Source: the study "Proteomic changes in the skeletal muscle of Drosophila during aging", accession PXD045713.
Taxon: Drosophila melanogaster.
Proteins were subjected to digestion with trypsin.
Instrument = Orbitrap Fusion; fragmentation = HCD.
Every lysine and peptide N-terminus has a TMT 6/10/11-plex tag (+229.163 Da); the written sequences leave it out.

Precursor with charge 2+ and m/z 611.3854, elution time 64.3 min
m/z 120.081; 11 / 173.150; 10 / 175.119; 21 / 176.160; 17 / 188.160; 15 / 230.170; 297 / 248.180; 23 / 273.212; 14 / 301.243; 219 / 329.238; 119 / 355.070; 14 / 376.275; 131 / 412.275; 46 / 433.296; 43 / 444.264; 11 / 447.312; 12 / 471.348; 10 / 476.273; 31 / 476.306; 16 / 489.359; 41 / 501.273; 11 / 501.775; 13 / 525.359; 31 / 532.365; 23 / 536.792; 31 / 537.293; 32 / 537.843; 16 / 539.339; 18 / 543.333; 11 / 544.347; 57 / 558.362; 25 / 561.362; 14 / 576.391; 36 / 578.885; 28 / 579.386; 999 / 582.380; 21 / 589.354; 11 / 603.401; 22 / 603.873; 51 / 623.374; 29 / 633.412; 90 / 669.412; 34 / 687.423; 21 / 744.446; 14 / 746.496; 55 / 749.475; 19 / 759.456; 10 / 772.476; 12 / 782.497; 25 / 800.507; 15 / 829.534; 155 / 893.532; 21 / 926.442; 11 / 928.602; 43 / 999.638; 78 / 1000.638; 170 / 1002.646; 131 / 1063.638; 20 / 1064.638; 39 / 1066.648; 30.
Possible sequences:
1. VM[Oxidation]LGSLK - high
PTMs: oxidation on M2; Calculated monoisotopic mass: 1220.7568 Da; Precursor mass error: -0.5 ppm; Explained intensity: 67%; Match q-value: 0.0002; Precursor neutral mass: 1220.756 Da; Order not shown by the fragments: none
Ion assignments: 230.170 tag ion | 301.243 a1 | 329.238 b1 | 376.275 y1 | 412.275 b2-CH4SO | 471.348 y2-H2O | 476.273 b2 | 489.359 y2 | 525.359 b3-CH4SO | 561.362 a3 | 576.391 y3 | 579.386 p-CH4SO^2 | 582.380 b4-CH4SO | 589.354 b3 | 633.412 y4 | 669.412 b5-CH4SO | 746.496 y5 | 782.497 b6-CH4SO | 829.534 y6-CH4SO | 893.532 y6